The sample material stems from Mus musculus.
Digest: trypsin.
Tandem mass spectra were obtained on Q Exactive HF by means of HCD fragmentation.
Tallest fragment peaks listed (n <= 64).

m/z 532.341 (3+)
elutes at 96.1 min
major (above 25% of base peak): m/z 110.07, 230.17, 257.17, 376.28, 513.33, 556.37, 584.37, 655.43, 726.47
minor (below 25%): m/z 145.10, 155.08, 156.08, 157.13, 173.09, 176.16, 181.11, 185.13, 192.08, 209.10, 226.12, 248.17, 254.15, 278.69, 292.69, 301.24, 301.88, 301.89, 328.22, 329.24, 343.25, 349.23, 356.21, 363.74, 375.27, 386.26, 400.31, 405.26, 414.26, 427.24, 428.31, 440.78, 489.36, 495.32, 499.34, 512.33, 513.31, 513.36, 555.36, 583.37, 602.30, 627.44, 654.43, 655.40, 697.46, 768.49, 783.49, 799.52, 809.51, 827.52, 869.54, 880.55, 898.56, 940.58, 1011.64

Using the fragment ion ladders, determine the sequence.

Precursor at m/z 532.341 and 3+, hence neutral mass 1594.001 Da.

y ladder as read from the C-terminus, with water plus a proton (19.018) as the base:
y1 376.28: +357.26 = K(+229.16)
y2 513.33: +137.05 = H
y3 584.37: +71.04 = A
y4 697.46: +113.09 = L/I
y5 768.49: +71.03 = A
y6 869.54: +101.05 = T
y7 940.58: +71.04 = A
End of the y ladder to MH+: 654.43 = a gap, not read here

b series | from N-terminus | start H+ (1.007):
b1 329.24: +328.23 = V with the terminal +229.16
b2 428.31: +99.07 = V
b3 499.34: +71.03 = A
b4 556.37: +57.03 = G
b5 655.43: +99.06 = V
b6 726.47: +71.04 = A
b7 827.52: +101.05 = T
b8 898.56: +71.04 = A
b9 1011.64: +113.08 = L/I
(MH+ - H2O) less the final b ion: 565.36 = a gap, not read here

Sequence matched: (tmt)-VVAGVATALAHK(tmt) (theoretical mass 1593.997 Da). These steps cannot tell L from I.

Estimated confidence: 99%
Fragment annotation:
376.28  y1
556.37  b4
655.43  b5
513.33  y2
584.37  y3
230.17  cleaved tag
726.47  b6
257.17  y2++
110.07  imm H
809.51  b7-H2O
499.34  b3
827.52  b7
329.24  b1
428.31  b2
697.46  y4
898.56  b8
627.44  a5
880.55  b8-H2O
292.69  y3++
155.08  internal AT-H2O
301.24  a1
173.09  internal AT
209.10  internal AH
768.49  y5
1011.64  b9
869.54  y6
157.13  internal AL-CO
799.52  a7
349.23  y4++
185.13  internal AL
181.11  internal AH-CO
145.10  internal AT-CO
940.58  y7
400.31  a2
495.32  y2-H2O